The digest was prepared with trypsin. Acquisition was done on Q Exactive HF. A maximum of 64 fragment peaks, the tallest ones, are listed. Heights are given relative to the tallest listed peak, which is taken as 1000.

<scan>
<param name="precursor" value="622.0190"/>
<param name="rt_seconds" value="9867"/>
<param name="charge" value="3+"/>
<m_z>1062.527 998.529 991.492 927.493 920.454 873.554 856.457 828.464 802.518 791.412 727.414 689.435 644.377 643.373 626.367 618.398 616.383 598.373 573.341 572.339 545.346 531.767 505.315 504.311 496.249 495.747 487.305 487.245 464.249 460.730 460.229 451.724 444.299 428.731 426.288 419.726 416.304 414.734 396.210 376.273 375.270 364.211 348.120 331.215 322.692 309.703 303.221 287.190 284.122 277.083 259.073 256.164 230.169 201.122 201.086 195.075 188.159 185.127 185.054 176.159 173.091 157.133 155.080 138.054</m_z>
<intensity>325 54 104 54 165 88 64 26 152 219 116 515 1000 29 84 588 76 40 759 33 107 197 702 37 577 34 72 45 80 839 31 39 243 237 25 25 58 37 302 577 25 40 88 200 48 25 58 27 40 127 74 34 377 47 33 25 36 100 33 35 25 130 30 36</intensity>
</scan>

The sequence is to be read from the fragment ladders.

Precursor record: m/z 622.0190 | charge 3+ | neutral mass 1863.035 Da.

y series, read from the C-terminus, starting from water plus a proton (19.018):
y1 376.273: +357.255 = K(+229.16)
y2 505.315: +129.042 = E
y3 618.398: +113.083 = L/I
y4 689.435: +71.037 = A
y5 802.518: +113.083 = L/I
y6 873.554: +71.036 = A
Delta mass, final y ion to intact peptide (MH+): 990.49 = residues not identified by this step

b series read N-terminus first; origin at a proton (1.007):
b1 331.215: +330.208 = T with the terminal +229.16
b2 444.299: +113.084 = L/I
b3 573.341: +129.042 = E
b4 644.377: +71.036 = A
b5 791.412: +147.035 = M(+15.99)
b6 920.454: +129.042 = E
b7 991.492: +71.038 = A
b8 1062.527: +71.035 = A

The matching sequence is [TMT6plex]-TLEAM[Oxidation]EAALALEK[TMT6plex], which has a calculated mass of 1863.043 Da. Caveat: nothing in these steps tells L from I.

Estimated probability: 99%
Ions assigned:
y1	376.27
y2	505.32
y3	618.40
y3²⁺	309.70
y4	689.44
y5	802.52
y6	873.55
b1	331.22
b2	444.30
b3	573.34
b4	644.38
b5	791.41
b6	920.45
b7	991.49
b8	1062.53
y2-H2O	487.31
b2-H2O	426.29
b4-H2O	626.37
b5-CH4SO	727.41
b6-CH4SO	856.46
b7-CH4SO	927.49
b8-CH4SO	998.53
a1	303.22
a2	416.30
a3	545.35
a4	616.38
internal AL-CO	157.13
internal EA-CO	173.09
internal AL	185.13
internal EA	201.09
internal AAL	256.16
internal M[Oxidation]E-H2O	259.07
internal M[Oxidation]E	277.08
internal EAM[Oxidation]	348.12
intact tag	230.17